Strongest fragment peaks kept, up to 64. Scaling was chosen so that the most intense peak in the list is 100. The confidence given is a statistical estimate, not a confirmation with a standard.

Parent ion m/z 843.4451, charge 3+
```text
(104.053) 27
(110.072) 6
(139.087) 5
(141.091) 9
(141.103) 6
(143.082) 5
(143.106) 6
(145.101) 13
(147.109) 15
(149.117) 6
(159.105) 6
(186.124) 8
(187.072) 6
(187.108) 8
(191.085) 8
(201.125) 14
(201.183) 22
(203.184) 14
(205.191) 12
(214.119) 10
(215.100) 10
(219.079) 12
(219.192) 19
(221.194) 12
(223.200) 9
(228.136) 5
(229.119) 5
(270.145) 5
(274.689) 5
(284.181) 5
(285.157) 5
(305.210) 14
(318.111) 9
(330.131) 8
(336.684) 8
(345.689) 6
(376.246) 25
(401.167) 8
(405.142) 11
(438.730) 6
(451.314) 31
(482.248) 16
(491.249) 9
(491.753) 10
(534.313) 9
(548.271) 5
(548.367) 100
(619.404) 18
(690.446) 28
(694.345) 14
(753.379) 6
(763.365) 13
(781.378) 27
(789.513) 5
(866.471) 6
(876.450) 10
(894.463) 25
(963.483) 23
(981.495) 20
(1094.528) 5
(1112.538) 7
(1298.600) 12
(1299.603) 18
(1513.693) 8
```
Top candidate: (+304.21)-AGTC(+57.02)SISMADVDLNVAAPK(+304.21), probability 0.99
PTMs: an iTRAQ 8-plex tag on the N-terminus, carbamidomethylation on C4 and an iTRAQ 8-plex tag on K19
Elemental formula: C93[13C]14H182N28[15N]2O35S2
Monoisotopic mass: 2527.3236 Da
Mass error: -4.0 ppm
Explained intensity: 69%
Backbone bonds with an ion: 13 of 18
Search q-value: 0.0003
Protein match: AHNAK nucleoprotein (AHNAK, A0A452EQJ4)
Location: 505-523
Observed mass: 2527.313 Da
Order taken from the database: G2-T3, A9-D10, V11-N14
Annotated peaks: 104.053 -> imm(M); 143.082 -> AA internal; 186.124 -> NV-CO internal; 187.072 -> AD internal; 187.108 -> DV-CO internal; 191.085 -> SM-CO internal; 214.119 -> NV internal; 215.100 -> DV internal; 219.079 -> SM internal; 228.136 -> LN internal; 229.119 -> DL internal; 274.689 -> y2^2; 285.157 -> NVA internal; 305.210 -> whole tag; 318.111 -> MAD internal; 330.131 -> DVD internal; 376.246 -> b1; 401.167 -> ADVD internal; 405.142 -> SMAD internal; 451.314 -> y1; 534.313 -> b3; 548.367 -> y2; 619.404 -> y3; 690.446 -> y4; 694.345 -> b4; 753.379 -> a5; 763.365 -> b5-H2O; 781.378 -> b5; 789.513 -> y5; 866.471 -> a6; 876.450 -> b6-H2O; 894.463 -> b6; 963.483 -> b7-H2O; 981.495 -> b7; 1094.528 -> b8-H2O; 1112.538 -> b8; 1298.600 -> b10; 1299.603 -> b10 isotope

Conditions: Sampled organism(s): Capra hircus. The protease here was trypsin. Mass spectrometer: Q Exactive HF.